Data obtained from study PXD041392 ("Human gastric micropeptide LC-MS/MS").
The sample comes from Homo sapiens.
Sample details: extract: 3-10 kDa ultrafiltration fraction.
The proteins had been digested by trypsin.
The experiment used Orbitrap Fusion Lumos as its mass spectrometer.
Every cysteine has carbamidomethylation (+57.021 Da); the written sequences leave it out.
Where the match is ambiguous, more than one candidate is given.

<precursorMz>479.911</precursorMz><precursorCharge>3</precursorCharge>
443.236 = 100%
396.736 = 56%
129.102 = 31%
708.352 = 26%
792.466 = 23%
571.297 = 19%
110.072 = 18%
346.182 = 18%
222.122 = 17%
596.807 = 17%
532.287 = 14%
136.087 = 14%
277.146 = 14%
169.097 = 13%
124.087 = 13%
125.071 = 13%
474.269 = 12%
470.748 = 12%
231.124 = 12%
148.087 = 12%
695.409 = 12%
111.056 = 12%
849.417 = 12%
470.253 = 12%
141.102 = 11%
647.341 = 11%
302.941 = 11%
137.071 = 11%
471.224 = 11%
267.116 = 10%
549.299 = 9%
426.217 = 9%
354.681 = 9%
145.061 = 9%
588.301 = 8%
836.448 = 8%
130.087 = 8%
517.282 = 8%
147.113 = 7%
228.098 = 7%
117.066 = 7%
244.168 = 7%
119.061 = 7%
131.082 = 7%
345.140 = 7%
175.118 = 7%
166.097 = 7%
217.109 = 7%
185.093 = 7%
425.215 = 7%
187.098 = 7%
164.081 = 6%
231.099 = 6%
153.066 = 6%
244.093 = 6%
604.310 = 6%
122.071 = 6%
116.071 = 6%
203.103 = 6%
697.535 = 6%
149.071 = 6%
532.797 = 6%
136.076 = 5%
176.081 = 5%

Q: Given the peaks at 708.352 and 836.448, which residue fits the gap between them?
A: Measured gap 128.096 versus residue mass 128.095: a match to lysine (K).

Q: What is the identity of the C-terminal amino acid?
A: R (arginine).

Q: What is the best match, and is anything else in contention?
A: GSTENIKHQPGGGR (prob. 99%)

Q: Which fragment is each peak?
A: 110.07: imm H; 117.07: a2; 145.06: b2; 175.12: y1; 203.10: int TE-CO; 222.12: y5++; 228.10: b3-H2O; 231.10: int TE; 244.09: int EN; 345.14: int TEN; 346.18: y4; 354.68: y7++; 425.22: b8-H2O++; 443.24: y5; 532.29: y10++; 571.30: y6; 588.30: y11-NH3++; 596.81: y11++; 647.34: y12++; 708.35: y7; 836.45: y8; 849.42: b8-H2O